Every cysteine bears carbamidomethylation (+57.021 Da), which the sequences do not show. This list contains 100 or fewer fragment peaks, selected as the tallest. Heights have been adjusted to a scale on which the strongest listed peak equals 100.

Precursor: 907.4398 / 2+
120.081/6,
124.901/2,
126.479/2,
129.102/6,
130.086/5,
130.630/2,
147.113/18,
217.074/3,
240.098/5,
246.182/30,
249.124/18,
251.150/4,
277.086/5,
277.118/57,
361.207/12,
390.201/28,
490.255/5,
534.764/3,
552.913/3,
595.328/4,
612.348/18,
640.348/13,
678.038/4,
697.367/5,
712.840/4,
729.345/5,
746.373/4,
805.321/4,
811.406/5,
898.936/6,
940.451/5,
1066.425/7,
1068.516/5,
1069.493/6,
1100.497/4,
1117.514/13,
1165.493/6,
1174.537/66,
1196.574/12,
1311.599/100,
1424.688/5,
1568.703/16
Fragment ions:
mz,ion
1311.599,y(11)
1174.537,y(10)
277.118,b(2)
246.182,y(2)
390.201,b(3)
612.348,a(5)
249.124,a(2)
147.113,y(1)
1568.703,b(13)
640.348,b(5)
1117.514,y(9)
361.207,y(3)
1196.574,b(10)
898.936,prec-17^2
120.081,Imm-F
129.102,y(1)-18
490.255,y(4)
940.451,b(8)
729.345,y(6)-17
1424.688,y(12)
811.406,b(7)
697.367,b(6)
130.086,y(1)-17
1068.516,b(9)
746.373,y(6)
251.150,int. LH
1100.497,y(9)-17
712.840,y(12)^2
534.764,b(9)^2
Candidates, best first:
1) FELLHGNEQQQEDVK (firm, 99%)
Modified residues: none; Elemental formula: C78H120N22O28; Precursor mass error: +0.4 ppm; Bonds covered: 13 of 14; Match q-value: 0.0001; Precursor neutral mass: 1812.865 Da; Residues the ladder does not order: F1-E2

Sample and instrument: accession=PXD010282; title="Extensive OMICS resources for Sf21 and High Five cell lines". Species in the dataset: Spodoptera frugiperda and Trichoplusia ni. The sample: strain: High Five; material: cells; extract: tryptic peptides, high pH reversed-phase prefractionated; method: MaxQuant Andromeda peak list, HCD FTMS. Protein digestion was performed with trypsin. Processing: isotope clusters collapsed and converted to charge 1; other peaks left as measured.